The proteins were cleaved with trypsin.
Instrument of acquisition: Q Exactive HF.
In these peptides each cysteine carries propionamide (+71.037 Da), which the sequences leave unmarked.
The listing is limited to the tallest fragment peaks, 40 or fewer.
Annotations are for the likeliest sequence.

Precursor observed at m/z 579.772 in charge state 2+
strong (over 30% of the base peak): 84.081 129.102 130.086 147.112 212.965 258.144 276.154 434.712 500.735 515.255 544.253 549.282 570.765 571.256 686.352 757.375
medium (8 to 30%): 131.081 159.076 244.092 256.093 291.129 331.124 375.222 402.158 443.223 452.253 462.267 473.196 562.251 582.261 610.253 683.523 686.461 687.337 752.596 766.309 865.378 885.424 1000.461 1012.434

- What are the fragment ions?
  147.112 [y1], 276.154 [y2], 375.222 [y3], 549.282 [y5], 686.352 [y6], 757.375 [y7], 885.424 [y8], 443.223 [y8^2+], 1000.461 [y9], 500.735 [y9^2+], 544.253 [y10^2+], 159.076 [b2], 402.158 [b4], 473.196 [b5], 610.253 [b6], 1012.434 [b10], 129.102 [y1-H2O], 130.086 [y1-NH3], 258.144 [y2-H2O], 434.712 [y8-NH3^2+], 256.093 [b3-H2O], 766.309 [b8-H2O], 865.378 [b9-H2O], 131.081 [a2], 582.261 [a6], 570.765 [p-H2O^2+], 571.256 [p-NH3^2+], 244.092 [int(DQ)], 331.124 [int(SDQ)], 84.081 [K-NH3 immonium]

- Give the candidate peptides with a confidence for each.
    ASDQAHSSVEK (confidence 99%)

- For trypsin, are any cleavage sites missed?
  There are none.

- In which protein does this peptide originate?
  Histidine decarboxylase (HDC, Q5EA83), residues 189 to 199; it is shared, with other genes numbering 1.

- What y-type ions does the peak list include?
  y1, y2, y3, y5, y6, y7, y8, y9 and y10.

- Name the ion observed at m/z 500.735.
  The peak at m/z 500.735 is assigned to y9^2+, which represents the last 9 residues (DQAHSSVEK), charge 2+.